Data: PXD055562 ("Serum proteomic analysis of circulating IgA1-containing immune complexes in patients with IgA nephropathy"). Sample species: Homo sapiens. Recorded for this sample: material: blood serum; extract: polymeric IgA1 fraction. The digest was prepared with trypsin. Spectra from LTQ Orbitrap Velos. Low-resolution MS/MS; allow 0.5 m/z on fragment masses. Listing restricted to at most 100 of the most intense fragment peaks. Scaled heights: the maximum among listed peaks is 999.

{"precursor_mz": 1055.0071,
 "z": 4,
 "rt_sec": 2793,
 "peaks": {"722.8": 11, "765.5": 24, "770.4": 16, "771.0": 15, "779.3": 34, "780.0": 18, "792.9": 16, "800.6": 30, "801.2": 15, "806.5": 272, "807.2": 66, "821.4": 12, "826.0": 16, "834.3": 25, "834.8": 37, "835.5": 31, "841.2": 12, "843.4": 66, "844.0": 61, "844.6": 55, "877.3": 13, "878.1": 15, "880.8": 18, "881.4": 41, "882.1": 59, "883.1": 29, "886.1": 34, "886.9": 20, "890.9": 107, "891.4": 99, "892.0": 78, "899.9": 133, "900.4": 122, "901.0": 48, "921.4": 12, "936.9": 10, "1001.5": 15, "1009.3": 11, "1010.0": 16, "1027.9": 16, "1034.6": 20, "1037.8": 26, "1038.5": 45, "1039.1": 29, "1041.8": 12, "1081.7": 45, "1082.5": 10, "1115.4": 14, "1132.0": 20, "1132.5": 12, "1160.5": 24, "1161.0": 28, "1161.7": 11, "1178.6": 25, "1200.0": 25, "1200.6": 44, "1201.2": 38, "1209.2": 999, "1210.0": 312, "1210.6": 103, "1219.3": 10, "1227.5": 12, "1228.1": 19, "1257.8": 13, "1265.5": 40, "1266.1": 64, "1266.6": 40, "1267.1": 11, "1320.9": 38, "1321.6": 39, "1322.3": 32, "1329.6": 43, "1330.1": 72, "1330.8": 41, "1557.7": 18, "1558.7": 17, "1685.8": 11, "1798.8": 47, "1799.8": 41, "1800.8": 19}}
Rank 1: M(+15.99)NVVTSALEASGLGPSHLDM(+15.99)NYVLQQLANWQDAHYRR (0.55)
Observed mass: 4215.999 Da
Labelled peaks:
843.4	y13(2+)
890.9	b18(2+)
899.9	y14(2+)
1160.5	b22(2+)
1210.0	b23(2+)
1329.6	b14-17
1798.8	y14
1799.8	y14 13C